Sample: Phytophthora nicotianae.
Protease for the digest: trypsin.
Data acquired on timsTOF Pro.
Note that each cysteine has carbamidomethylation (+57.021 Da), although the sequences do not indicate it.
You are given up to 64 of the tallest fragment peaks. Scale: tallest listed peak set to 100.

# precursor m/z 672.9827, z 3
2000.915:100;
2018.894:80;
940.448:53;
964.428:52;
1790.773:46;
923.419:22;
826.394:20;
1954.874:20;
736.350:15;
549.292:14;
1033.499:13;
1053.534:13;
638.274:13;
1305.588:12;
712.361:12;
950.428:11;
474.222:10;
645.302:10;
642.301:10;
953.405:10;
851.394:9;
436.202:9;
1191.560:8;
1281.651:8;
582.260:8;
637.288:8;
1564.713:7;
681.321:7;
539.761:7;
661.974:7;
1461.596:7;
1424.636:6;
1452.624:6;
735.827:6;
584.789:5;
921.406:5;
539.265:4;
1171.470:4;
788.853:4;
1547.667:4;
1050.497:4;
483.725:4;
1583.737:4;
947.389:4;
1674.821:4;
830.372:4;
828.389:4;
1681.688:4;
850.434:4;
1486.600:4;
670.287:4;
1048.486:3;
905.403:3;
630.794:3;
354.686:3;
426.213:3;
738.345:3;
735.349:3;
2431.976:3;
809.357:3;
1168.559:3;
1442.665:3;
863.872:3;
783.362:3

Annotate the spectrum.
436.202 -> y4, 474.222 -> b4, 539.265 -> b9²⁺, 549.292 -> y5, 637.288 -> b5, 712.361 -> y6, 736.350 -> b6, 809.357 -> y7-NH3, 826.394 -> y7, 923.419 -> y8-NH3, 940.448 -> y8, 964.428 -> b8, 1053.534 -> y9, 1191.560 -> b10, 1305.588 -> b11, 1564.713 -> b13-NH3

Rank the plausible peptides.
  HHQAYVNNINNYISSDK - 90%

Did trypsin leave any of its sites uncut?
Missed sites: 0.

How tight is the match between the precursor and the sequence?
Taking 672.9889 as the calculated m/z, the error equals -9.3 ppm.

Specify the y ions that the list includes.
y4, y5, y6, y7, y8 and y9.